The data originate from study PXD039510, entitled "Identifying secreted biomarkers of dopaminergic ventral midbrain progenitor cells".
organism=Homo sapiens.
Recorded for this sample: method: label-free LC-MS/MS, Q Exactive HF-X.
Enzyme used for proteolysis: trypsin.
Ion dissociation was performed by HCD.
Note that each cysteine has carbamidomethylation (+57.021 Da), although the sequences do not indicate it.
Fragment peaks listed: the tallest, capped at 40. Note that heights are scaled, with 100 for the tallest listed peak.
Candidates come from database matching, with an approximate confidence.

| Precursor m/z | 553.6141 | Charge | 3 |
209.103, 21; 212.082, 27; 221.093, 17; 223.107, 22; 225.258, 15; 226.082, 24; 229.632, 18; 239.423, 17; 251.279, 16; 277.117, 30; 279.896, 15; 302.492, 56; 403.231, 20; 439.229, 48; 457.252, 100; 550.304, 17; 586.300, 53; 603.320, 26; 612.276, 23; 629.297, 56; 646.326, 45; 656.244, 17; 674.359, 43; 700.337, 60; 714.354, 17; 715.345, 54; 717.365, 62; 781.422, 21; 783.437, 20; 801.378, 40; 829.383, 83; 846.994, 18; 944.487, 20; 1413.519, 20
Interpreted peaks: 646.326 y5; 717.365 y6; 944.487 y8; 439.229 b4; 586.300 b5; 715.345 b6; 829.383 b7; 629.297 y5-NH3; 700.337 y6-NH3; 277.117 internal-FE
Potential peptides:
- HSTIFENLANK[+43.0058]ADR, probability 40%
Precursor neutral mass: 1657.820 Da